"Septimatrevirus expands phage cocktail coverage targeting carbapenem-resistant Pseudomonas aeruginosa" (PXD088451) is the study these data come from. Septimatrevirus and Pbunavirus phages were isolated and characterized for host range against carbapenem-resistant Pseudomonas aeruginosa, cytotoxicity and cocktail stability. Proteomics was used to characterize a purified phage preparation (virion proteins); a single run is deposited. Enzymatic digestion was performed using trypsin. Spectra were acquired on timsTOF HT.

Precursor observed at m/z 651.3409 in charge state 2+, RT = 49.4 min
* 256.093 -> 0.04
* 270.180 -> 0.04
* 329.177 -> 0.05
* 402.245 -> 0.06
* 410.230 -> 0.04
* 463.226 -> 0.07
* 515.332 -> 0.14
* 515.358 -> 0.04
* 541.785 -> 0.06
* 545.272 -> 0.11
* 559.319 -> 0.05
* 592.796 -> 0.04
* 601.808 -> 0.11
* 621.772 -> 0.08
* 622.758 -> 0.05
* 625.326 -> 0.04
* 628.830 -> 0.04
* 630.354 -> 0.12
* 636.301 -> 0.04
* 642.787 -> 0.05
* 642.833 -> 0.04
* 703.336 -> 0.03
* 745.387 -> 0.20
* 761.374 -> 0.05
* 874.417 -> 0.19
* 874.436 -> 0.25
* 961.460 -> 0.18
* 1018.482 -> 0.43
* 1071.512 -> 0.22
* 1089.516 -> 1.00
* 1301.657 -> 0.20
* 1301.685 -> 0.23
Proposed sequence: VIAGSEDDINLR, secure
Modifications: none
Error: +3.8 ppm
Bonds covered: 9 of 11
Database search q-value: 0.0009
Source protein: Uncharacterized protein (A0A6M4B9V7)
Assignments:
1089.516 y10
1018.482 y9
874.436 y7
1071.512 y10-H2O
745.387 y6
961.460 y8
515.332 y4
630.354 y5
601.808 y11(2+)
545.272 y10(2+)
402.245 y3
642.833 parent-NH3(2+)
592.796 y11-H2O(2+)